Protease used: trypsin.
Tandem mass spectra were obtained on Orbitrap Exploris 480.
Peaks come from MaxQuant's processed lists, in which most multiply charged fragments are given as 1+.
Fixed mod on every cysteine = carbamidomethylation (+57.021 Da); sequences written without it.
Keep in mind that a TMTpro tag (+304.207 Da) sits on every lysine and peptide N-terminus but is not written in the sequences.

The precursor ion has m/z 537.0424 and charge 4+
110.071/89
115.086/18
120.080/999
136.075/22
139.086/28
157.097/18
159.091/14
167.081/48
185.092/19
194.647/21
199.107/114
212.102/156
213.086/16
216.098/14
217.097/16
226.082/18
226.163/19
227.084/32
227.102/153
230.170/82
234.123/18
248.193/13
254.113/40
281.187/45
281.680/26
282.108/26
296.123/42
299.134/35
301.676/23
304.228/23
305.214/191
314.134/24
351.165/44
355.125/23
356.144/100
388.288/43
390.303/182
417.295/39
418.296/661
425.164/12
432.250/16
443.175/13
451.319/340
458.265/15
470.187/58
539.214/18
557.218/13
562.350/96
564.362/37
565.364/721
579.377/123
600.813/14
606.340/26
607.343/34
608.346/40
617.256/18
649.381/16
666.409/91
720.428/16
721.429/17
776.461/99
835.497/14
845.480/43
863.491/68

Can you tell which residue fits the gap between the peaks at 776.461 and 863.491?
The separation is 87.030, consistent with serine (S) at residue mass 87.032.

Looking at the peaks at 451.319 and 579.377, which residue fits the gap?
For a gap of 128.058, the match is glutamine (Q), with residue mass 128.059.

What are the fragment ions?
451.32  y(1)
226.16  y(1)^2
579.38  y(2)
666.41  y(3)
418.30  b(1)
565.36  b(2)
776.46  b(4)
863.49  b(5)
562.35  y(2)-17
281.68  y(2)-17^2
649.38  y(3)-17
845.48  b(5)-18
390.30  a(1)
835.50  a(5)
157.10  SP-28 internal
167.08  SP-18 internal
185.09  SP internal
199.11  PE-28 internal
212.10  PN internal
216.10  SQ internal
227.10  PE internal
296.12  SPE-18 internal
299.13  PNS internal
314.13  SPE internal
356.14  PEE internal
443.18  SPEE internal
470.19  PEEN internal
617.26  PEENF internal
120.08  Imm-F
305.21  tag ion

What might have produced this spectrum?
IFPNSPEENFSQK (near certain)

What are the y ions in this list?
y1, y2 and y3.

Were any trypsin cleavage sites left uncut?
Zero.

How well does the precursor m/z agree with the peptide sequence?
Calculation gives m/z 537.0423, hence an error of +0.3 ppm.